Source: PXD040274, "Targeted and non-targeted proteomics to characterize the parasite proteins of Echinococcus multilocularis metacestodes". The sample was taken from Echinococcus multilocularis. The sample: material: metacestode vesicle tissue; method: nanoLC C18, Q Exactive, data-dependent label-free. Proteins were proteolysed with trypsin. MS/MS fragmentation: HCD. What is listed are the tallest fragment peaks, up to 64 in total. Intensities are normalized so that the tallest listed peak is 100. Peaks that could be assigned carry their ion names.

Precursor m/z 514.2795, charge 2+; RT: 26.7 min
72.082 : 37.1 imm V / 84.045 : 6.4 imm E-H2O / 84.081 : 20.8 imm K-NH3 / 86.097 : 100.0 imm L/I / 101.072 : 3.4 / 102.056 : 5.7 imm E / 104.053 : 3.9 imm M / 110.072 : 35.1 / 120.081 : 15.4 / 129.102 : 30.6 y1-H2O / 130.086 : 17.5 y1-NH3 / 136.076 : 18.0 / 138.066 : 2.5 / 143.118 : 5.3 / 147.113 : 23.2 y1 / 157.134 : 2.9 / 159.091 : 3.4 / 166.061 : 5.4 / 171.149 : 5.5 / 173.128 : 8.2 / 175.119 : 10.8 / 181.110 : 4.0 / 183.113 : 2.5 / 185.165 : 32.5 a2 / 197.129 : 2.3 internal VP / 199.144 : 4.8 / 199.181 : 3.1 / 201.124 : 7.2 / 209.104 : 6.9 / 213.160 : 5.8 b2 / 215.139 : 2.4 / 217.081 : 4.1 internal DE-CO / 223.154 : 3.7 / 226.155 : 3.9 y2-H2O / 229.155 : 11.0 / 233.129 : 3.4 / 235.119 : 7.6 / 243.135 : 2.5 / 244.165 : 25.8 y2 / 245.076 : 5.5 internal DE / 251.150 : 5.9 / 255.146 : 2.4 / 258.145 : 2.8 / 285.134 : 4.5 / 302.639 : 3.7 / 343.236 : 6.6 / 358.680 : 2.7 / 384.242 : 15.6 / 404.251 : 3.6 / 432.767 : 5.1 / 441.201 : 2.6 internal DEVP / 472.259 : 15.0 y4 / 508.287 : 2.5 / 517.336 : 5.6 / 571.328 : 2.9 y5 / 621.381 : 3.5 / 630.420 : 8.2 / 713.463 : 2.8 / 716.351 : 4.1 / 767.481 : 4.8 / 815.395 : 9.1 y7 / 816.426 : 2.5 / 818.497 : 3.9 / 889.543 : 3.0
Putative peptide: VIDEVPMPK [99%]
Modified residues: none | Formula: C46H78N10O14S | Precursor error: +2.4 ppm | Intensity explained: 57% | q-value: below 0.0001 | From protein: Elongation factor Tu (EmuJ_000102600, A0A087VY79) | Location: 234-242 | Species: Echinococcus multilocularis | Stretches of unproven order: V1-I2, D3-E4, P6-M7